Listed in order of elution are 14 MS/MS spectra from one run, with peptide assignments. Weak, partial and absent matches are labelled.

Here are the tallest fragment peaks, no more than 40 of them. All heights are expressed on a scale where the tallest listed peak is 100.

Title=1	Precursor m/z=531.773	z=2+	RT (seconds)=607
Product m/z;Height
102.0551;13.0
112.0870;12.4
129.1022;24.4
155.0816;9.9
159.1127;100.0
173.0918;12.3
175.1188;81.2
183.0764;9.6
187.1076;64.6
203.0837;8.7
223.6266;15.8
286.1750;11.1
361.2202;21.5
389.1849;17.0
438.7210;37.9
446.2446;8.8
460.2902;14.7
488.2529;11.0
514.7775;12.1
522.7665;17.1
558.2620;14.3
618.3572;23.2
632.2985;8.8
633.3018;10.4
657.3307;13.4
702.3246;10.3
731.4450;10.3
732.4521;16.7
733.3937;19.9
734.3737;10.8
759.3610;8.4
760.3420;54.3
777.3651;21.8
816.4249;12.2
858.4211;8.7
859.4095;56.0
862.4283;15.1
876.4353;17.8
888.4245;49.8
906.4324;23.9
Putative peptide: SVVCVERDR (very strong, 99%)
What each peak is: 102.0551 = imm. E | 112.0870 = imm. R-NH3 | 159.1127 = a2 | 175.1188 = y1 | 187.1076 = b2 | 203.0837 = internal VC | 286.1750 = b3 | 389.1849 = b4 | 438.7210 = y7^2+ | 446.2446 = y3 | 488.2529 = b5 | 522.7665 = precursor-H2O^2+ | 558.2620 = y4-NH3 | 657.3307 = y5-NH3 | 759.3610 = y6-H2O | 760.3420 = y6-NH3 | 777.3651 = y6 | 858.4211 = y7-H2O | 859.4095 = y7-NH3 | 876.4353 = y7 | 888.4245 = b8

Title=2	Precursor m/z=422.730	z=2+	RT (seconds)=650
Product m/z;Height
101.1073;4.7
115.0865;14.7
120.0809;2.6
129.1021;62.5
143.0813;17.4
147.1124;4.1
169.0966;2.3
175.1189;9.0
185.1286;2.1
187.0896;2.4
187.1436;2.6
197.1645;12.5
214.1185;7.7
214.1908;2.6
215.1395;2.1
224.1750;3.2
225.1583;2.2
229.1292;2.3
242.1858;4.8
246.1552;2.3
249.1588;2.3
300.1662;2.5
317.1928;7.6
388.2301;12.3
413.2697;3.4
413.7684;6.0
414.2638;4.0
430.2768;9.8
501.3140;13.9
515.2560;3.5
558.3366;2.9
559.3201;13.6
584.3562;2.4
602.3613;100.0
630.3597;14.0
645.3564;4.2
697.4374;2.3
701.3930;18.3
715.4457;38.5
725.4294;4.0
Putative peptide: EAALDGLR (weak, 50%)
What each peak is: 175.1189 = y1
Probable second peptide in the scan: KITLAAAR, 2+, precursor 422.27. Ions: 242.1858 = b2 | 246.1552 = y2 | 317.1928 = y3 | 388.2301 = y4 | 501.3140 = y5 | 602.3613 = y6 | 715.4457 = y7

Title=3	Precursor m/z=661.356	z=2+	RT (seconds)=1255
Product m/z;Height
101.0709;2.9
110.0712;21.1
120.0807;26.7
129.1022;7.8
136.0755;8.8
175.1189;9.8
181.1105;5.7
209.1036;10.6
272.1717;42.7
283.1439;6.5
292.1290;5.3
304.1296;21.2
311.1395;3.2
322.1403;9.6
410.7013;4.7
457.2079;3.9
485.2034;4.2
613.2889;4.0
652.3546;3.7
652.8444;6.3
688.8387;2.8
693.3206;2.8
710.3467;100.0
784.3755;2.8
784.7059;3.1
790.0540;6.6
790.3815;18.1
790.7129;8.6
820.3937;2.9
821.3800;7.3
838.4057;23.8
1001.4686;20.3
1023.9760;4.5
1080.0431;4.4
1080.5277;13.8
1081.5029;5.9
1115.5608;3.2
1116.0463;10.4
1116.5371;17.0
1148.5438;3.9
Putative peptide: RLPMTYAGGISR (weak, 60%)
What each peak is: 136.0755 = imm. Y | 175.1189 = y1 | 652.3546 = precursor-H2O^2+ | 652.8444 = precursor-NH3^2+
Probable second peptide in the scan: SSFYQPSTSYR, 2+, precursor 661.81. Ions: 322.1403 = b3 | 485.2034 = b4 | 710.3467 = y6 | 838.4057 = y7 | 1001.4686 = y8 | 1148.5438 = y9

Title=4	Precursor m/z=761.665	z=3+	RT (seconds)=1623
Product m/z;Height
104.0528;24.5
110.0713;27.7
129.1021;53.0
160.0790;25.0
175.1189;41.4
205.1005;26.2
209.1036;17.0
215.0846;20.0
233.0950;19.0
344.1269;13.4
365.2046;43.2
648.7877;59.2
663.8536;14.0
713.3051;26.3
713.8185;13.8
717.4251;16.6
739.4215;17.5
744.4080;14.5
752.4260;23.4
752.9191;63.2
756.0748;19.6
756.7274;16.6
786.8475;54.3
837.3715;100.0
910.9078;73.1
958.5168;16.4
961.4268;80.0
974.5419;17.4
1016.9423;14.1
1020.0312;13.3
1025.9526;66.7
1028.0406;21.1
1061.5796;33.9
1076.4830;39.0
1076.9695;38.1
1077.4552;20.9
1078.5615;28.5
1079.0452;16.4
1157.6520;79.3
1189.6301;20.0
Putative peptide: MTETFTFEPNRECGGTYSGR (strong, 90%)
What each peak is: 104.0528 = imm. M | 175.1189 = y1 | 205.1005 = a2 | 215.0846 = b2-H2O | 233.0950 = b2 | 344.1269 = b3-H2O | 648.7877 = y12^2+ | 713.3051 = y13^2+ | 786.8475 = y14^2+ | 837.3715 = y15^2+ | 910.9078 = y16^2+ | 961.4268 = y17^2+ | 1016.9423 = y18-H2O^2+ | 1025.9526 = y18^2+ | 1076.4830 = y19^2+

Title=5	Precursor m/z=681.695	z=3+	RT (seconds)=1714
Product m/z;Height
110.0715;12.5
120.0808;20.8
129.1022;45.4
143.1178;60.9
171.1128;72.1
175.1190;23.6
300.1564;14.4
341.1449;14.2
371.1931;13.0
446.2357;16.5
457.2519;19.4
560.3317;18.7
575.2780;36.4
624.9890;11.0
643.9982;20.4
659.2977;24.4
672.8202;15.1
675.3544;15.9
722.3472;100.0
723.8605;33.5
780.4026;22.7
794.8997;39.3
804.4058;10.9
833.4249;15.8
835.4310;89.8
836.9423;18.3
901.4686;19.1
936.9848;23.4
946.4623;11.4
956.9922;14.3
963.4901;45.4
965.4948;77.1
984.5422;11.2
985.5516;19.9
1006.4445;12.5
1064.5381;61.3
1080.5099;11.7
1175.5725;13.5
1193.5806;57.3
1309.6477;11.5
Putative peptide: LGAELLHTKEFEDWAKR (very strong, 99%)
What each peak is: 110.0715 = imm. H | 120.0808 = imm. F | 143.1178 = a2 | 171.1128 = b2 | 175.1190 = y1 | 371.1931 = b4 | 560.3317 = y4 | 624.9890 = y15^3+ | 643.9982 = y16^3+ | 675.3544 = y5 | 723.8605 = y11^2+ | 780.4026 = y12^2+ | 804.4058 = y6 | 836.9423 = y13^2+ | 901.4686 = y14^2+ | 936.9848 = y15^2+ | 956.9922 = y16-NH3^2+ | 965.4948 = y16^2+ | 1080.5099 = y8 | 1309.6477 = y10

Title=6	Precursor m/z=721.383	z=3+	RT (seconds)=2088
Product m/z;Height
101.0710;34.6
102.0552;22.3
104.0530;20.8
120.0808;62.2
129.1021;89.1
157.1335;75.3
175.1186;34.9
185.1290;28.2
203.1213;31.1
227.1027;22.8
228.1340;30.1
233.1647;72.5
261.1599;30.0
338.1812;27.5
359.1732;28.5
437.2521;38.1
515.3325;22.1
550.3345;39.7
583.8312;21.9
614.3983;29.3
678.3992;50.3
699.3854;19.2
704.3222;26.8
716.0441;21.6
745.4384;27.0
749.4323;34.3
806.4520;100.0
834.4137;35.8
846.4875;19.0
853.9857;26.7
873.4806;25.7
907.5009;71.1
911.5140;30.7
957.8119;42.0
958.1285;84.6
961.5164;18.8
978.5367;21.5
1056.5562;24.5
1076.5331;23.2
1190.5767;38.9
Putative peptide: KFEILNQVNDDTMVQVIR (very strong, 99%)
What each peak is: 101.0710 = imm. Q | 102.0552 = imm. E | 104.0530 = imm. M | 120.0808 = imm. F | 175.1186 = y1 | 359.1732 = internal MVQ | 437.2521 = b7^2+ | 515.3325 = y4 | 614.3983 = y5 | 745.4384 = b6 | 846.4875 = y7 | 873.4806 = b7 | 961.5164 = y8 | 1076.5331 = y9 | 1190.5767 = y10

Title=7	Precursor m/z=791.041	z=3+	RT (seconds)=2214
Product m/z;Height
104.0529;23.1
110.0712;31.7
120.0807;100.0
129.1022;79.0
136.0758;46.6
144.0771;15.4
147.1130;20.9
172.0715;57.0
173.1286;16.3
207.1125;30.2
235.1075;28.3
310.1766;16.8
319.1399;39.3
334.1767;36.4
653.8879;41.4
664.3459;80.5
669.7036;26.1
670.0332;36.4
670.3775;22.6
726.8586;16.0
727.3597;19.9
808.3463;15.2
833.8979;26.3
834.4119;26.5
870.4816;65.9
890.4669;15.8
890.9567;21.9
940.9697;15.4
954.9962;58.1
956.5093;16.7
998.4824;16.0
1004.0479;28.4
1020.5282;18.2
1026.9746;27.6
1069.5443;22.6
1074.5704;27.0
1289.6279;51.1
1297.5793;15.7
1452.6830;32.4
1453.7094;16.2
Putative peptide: NGFGDTLDVYGYNYKPWAYK (very strong, 99%)
What each peak is: 120.0807 = imm. F | 129.1022 = y1-H2O | 136.0758 = imm. Y | 144.0771 = a2 | 147.1130 = y1 | 172.0715 = b2 | 207.1125 = internal AY-CO | 235.1075 = internal AY | 310.1766 = y2 | 319.1399 = b3 | 664.3459 = y5 | 726.8586 = y11^2+ | 727.3597 = y11^2+ isotope | 833.8979 = y13^2+ | 940.9697 = y15^2+ | 998.4824 = y16^2+ | 1026.9746 = y17^2+ | 1069.5443 = y8 | 1289.6279 = y10 | 1452.6830 = y11

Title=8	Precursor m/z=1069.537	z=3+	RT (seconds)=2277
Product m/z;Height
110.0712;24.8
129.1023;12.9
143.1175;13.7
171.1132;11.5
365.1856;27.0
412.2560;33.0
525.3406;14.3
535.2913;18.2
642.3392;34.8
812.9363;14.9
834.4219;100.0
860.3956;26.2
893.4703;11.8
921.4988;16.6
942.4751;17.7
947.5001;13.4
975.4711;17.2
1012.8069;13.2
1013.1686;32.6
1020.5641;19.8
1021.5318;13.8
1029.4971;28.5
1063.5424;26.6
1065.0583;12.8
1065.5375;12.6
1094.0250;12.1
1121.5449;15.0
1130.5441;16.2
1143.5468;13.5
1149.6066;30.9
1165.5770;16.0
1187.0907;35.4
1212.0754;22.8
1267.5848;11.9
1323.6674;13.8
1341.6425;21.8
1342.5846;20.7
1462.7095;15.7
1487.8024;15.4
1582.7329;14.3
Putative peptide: AVIGAIMQHVEPAGIHSGDSASMIPAMGISMK (strong, 90%)
What each peak is: 110.0712 = imm. H | 129.1023 = y1-H2O | 143.1175 = a2 | 171.1132 = b2 | 365.1856 = y3 | 412.2560 = b5 | 525.3406 = b6 | 535.2913 = y5 | 812.9363 = b16^2+ | 834.4219 = y8 | 860.3956 = y17^2+ | 921.4988 = b9 | 942.4751 = b19^2+ | 947.5001 = y9 | 1020.5641 = b10 | 1029.4971 = y21^2+ | 1063.5424 = precursor-H2O^3+ | 1094.0250 = y22^2+ | 1121.5449 = b23-H2O^2+ | 1130.5441 = b23^2+ | 1143.5468 = y23^2+ | 1149.6066 = b11 | 1165.5770 = y11 | 1187.0907 = b24^2+ | 1212.0754 = y24^2+ | 1267.5848 = y25-NH3^2+ | 1341.6425 = y26^2+ | 1487.8024 = b15 | 1582.7329 = y16

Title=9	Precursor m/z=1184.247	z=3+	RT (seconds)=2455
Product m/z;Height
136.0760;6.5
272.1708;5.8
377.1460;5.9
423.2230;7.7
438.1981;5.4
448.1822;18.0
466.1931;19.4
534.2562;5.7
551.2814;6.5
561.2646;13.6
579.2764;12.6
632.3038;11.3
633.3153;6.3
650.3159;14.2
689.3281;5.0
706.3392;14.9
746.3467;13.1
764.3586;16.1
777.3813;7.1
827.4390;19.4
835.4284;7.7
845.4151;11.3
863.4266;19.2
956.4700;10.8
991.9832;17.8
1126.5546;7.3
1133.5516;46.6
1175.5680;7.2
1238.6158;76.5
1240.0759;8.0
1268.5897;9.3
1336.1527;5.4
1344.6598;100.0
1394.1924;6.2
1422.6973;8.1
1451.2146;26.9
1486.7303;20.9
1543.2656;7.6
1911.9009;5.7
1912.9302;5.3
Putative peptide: SGSYALAGGVPDPLPADAPGFVKDYYDYYKTPR (strong, 90%)
What each peak is: 136.0760 = imm. Y | 272.1708 = y2 | 377.1460 = b4-H2O | 423.2230 = internal PDPL | 438.1981 = a5 | 448.1822 = b5-H2O | 466.1931 = b5 | 551.2814 = a6 | 561.2646 = b6-H2O | 579.2764 = b6 | 632.3038 = b7-H2O | 650.3159 = b7 | 689.3281 = b8-H2O | 746.3467 = b9-H2O | 764.3586 = b9 | 827.4390 = y6 | 835.4284 = a10 | 845.4151 = b10-H2O | 863.4266 = b10 | 956.4700 = y15^2+ | 991.9832 = y16^2+ | 1133.5516 = y19^2+ | 1238.6158 = y21^2+ | 1268.5897 = y9 | 1336.1527 = y23-NH3^2+ | 1344.6598 = y23^2+ | 1394.1924 = y24^2+ | 1422.6973 = y25^2+ | 1451.2146 = y26^2+ | 1486.7303 = y27^2+ | 1543.2656 = y28^2+ | 1911.9009 = y15

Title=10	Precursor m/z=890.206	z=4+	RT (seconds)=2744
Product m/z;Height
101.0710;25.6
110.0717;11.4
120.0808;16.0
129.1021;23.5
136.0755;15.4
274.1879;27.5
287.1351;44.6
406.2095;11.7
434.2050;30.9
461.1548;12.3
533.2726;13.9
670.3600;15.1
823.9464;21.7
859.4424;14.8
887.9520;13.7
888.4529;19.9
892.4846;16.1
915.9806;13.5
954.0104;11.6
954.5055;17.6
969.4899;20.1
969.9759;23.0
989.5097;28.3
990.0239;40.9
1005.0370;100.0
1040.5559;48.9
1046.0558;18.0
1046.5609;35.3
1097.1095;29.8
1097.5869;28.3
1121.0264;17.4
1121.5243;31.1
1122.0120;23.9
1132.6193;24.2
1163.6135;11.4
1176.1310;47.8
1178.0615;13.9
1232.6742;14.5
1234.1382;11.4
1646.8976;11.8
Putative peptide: TGQFVTDEDTLSALAPQHPIIADILAYRENMK (strong, 90%)
What each peak is: 101.0710 = imm. Q | 110.0717 = imm. H | 120.0808 = imm. F | 129.1021 = y1-H2O | 136.0755 = imm. Y | 287.1351 = b3 | 406.2095 = a4 | 434.2050 = b4 | 461.1548 = internal TDED | 533.2726 = b5 | 670.3600 = y17^3+ | 823.9464 = y14^2+ | 892.4846 = y15^2+ | 1005.0370 = y17^2+ | 1040.5559 = y18^2+ | 1132.6193 = y20^2+ | 1176.1310 = y21^2+ | 1232.6742 = y22^2+ | 1646.8976 = y14

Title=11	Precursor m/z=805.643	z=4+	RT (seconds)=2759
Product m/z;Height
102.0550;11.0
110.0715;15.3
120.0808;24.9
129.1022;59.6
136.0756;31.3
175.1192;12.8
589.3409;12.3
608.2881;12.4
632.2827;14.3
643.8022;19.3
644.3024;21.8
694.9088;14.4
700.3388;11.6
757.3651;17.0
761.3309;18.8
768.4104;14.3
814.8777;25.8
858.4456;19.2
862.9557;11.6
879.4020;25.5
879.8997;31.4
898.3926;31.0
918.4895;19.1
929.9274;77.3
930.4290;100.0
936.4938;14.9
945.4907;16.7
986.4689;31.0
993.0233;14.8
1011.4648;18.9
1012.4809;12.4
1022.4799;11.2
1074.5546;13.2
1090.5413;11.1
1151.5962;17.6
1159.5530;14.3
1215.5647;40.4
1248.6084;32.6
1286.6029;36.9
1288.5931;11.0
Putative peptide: KYPTVSEIGDSAITEDNLAGFLHEYMYR (very strong, 99%)
What each peak is: 102.0550 = imm. E | 110.0715 = imm. H | 120.0808 = imm. F | 136.0756 = imm. Y | 175.1192 = y1 | 589.3409 = b5 | 608.2881 = y9^2+ | 632.2827 = y4 | 643.8022 = y10^2+ | 644.3024 = y10^2+ isotope | 700.3388 = y11^2+ | 757.3651 = y12^2+ | 761.3309 = y5 | 814.8777 = y13^2+ | 879.4020 = y14^2+ | 879.8997 = y14^2+ isotope | 898.3926 = y6 | 918.4895 = b8 | 929.9274 = y15^2+ | 930.4290 = y15^2+ isotope | 986.4689 = y16^2+ | 1011.4648 = y7 | 1090.5413 = b10 | 1159.5530 = b11-H2O | 1215.5647 = y9 | 1248.6084 = b12 | 1286.6029 = y10

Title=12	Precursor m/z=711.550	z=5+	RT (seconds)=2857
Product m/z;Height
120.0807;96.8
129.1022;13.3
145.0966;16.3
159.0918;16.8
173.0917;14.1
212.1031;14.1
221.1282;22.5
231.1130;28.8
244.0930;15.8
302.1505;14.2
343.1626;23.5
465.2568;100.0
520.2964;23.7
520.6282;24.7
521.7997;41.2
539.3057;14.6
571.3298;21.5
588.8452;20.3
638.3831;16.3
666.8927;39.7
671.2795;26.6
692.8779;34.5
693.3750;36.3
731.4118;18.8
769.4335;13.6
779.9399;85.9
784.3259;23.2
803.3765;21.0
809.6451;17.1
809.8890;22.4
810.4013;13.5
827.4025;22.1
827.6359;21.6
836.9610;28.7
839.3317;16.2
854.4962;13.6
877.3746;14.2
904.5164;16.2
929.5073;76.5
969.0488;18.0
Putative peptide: ATGMTDEDLSRPFIAICNSFNEVIPGHVHLNR (strong, 90%)
What each peak is: 120.0807 = imm. F | 145.0966 = a2 | 173.0917 = b2 | 212.1031 = b3-H2O | 244.0930 = internal NE | 343.1626 = internal NEV | 465.2568 = y8^2+ | 521.7997 = y9^2+ | 539.3057 = y4 | 571.3298 = y10^2+ | 692.8779 = y12^2+ | 693.3750 = y12^2+ isotope | 803.3765 = b15^2+ | 929.5073 = y8

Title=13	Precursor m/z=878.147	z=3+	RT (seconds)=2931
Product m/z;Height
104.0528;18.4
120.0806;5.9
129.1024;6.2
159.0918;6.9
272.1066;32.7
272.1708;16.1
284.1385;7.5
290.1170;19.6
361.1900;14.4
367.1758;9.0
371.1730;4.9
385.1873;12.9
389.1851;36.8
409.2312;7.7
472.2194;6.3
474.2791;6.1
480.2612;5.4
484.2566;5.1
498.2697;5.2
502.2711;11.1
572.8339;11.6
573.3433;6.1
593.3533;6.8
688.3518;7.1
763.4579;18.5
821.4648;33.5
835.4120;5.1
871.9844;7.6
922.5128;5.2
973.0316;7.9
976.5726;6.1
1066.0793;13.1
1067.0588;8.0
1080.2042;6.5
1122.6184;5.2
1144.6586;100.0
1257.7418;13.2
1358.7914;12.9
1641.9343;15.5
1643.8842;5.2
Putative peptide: ASMVIWTTTPWTLPANVGLALHPR (weak, 45%); else ASMVIWTTTPWTLPANVGIALHPR (weak, 45%)
What each peak is (best match): 104.0528 = imm. M | 159.0918 = imm. W | 272.1066 = b3-H2O | 272.1708 = y2 | 284.1385 = internal PW | 290.1170 = b3 | 361.1900 = a4 | 367.1758 = internal TPW-H2O | 371.1730 = b4-H2O | 385.1873 = internal TPW | 389.1851 = b4 | 409.2312 = y3 | 484.2566 = b5-H2O | 498.2697 = internal PWTL | 502.2711 = b5 | 572.8339 = y11^2+ | 593.3533 = y5 | 688.3518 = b6 | 763.4579 = y7 | 821.4648 = y15^2+ | 871.9844 = y16^2+ | 922.5128 = y17^2+ | 973.0316 = y18^2+ | 976.5726 = y9 | 1066.0793 = y19^2+ | 1122.6184 = y20^2+ | 1144.6586 = y11 | 1257.7418 = y12 | 1358.7914 = y13 | 1641.9343 = y15

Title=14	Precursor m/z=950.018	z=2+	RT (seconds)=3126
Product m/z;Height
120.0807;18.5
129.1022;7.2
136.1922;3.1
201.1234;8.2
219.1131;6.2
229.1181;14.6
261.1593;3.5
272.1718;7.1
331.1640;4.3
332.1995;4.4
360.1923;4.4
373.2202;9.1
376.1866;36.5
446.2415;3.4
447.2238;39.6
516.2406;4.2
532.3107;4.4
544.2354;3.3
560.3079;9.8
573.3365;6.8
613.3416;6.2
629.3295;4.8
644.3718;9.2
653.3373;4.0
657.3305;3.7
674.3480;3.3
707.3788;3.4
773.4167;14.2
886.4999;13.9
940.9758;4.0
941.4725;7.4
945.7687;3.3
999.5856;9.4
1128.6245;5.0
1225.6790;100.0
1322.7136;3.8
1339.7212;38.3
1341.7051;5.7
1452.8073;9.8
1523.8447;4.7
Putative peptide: DLFALNPELLEASITPR (very strong, 99%)
What each peak is: 120.0807 = imm. F | 201.1234 = a2 | 219.1131 = internal FA | 229.1181 = b2 | 261.1593 = internal LF | 272.1718 = y2 | 332.1995 = internal LFA | 373.2202 = y3 | 376.1866 = b3 | 446.2415 = internal FALN | 447.2238 = b4 | 532.3107 = a5 | 560.3079 = b5 | 573.3365 = y5 | 613.3416 = y11^2+ | 644.3718 = y6 | 657.3305 = b6-NH3 | 674.3480 = b6 | 773.4167 = y7 | 886.4999 = y8 | 999.5856 = y9 | 1128.6245 = y10 | 1225.6790 = y11 | 1339.7212 = y12 | 1452.8073 = y13 | 1523.8447 = y14

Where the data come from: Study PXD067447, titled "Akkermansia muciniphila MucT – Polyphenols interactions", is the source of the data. In terms of species, the sample is from Akkermansia muciniphila ATCC BAA-835. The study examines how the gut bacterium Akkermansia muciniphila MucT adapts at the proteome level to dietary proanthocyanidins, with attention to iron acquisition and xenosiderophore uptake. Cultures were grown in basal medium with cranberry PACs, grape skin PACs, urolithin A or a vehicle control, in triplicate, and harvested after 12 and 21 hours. Sample conditions: strain: MucT (ATCC BAA-835); material: cells; medium: basal medium; treatment: vehicle control; time: 12 h. Proteolysis was carried out with trypsin. The measurements used Orbitrap Exploris 480 as the mass spectrometer and HCD for fragmentation.